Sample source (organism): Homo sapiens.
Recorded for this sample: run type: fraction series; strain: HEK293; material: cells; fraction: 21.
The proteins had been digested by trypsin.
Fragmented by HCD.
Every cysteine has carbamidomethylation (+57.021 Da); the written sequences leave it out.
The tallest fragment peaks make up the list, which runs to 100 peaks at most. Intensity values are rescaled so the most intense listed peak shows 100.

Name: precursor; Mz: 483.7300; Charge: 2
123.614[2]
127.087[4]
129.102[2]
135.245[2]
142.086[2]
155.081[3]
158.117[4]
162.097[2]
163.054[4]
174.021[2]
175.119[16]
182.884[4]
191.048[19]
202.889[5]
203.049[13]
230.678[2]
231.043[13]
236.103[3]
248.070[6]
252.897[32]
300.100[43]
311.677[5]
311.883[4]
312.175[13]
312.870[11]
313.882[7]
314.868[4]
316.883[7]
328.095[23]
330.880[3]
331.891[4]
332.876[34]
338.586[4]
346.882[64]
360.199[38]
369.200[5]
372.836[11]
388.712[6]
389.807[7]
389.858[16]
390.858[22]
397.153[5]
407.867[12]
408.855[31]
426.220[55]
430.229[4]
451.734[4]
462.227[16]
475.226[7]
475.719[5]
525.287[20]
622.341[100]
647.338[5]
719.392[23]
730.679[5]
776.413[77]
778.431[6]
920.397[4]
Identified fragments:
622.341  y6
776.413  y8
426.220  y4
360.199  y7²⁺
719.392  y7
525.287  y5
191.048  b1
175.119  y1
312.175  y2
248.070  b2
388.712  y8²⁺
369.200  y3
311.677  y6²⁺
451.734  precursor-CH4SO²⁺
163.054  a1
127.087  int GP-CO
155.081  int GP
Ranking:
1. [+43.0058]-M[+15.9949]GPPVGGHR | near certain, 99%
Modified residues: carbamylation on the N-terminus and oxidation on M1; Monoisotopic mass: 965.4501 Da; Share of listed intensity explained: 47%; Cleavages seen: 8 of 8; Stretches of unproven order: none